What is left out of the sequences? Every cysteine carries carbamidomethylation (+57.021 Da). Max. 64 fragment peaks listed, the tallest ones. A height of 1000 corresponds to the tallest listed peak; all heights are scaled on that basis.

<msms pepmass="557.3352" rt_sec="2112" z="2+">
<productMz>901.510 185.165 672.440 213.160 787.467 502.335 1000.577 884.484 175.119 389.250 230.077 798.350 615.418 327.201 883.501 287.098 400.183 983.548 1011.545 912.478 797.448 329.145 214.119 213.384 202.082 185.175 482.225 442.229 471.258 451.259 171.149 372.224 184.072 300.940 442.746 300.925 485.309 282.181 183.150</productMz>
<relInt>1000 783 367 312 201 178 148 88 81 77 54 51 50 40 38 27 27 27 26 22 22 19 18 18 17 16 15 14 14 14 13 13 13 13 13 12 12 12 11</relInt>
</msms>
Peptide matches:
* IVNDGLLK(+86.04)R (prob. 90%)
Modified residues: hydroxyisobutyrylation on K8
Theoretical neutral mass: 1112.6554 Da
Precursor mass error: +0.4 ppm
Intensity explained: 94%
Bonds covered: 8 of 8
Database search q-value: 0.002
Neutral mass: 1112.656 Da
Order not fixed by the main ion series: none
Ion assignments: {"y7": 901.510, "a2": 185.165, "y5": 672.440, "b2": 213.160, "y6": 787.467, "y3": 502.335, "y8": 1000.577, "y7-NH3": 884.484, "y1": 175.119, "y2": 389.250, "internal ND": 230.077, "y4": 615.418, "b3": 327.201, "y7-H2O": 883.501, "internal NDG": 287.098, "internal NDGL": 400.183, "y8-NH3": 983.548, "internal VND": 329.145, "internal VN": 214.119, "internal ND-CO": 202.082, "b5-NH3": 482.225, "b4": 442.229, "y7++": 451.259, "y2-NH3": 372.224, "y7-NH3++": 442.746, "y3-NH3": 485.309}

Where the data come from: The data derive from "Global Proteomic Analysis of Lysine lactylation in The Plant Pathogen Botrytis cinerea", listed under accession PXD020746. Conditions of this sample: organism: Botrytis cinerea; strain: B05.10; material: mycelium; genotype: wild type; medium: YEPD; extract: anti-lactyllysine enriched tryptic peptides. Proteins were cut into peptides with trypsin. Which instrument and fragmentation? Q Exactive HF and HCD.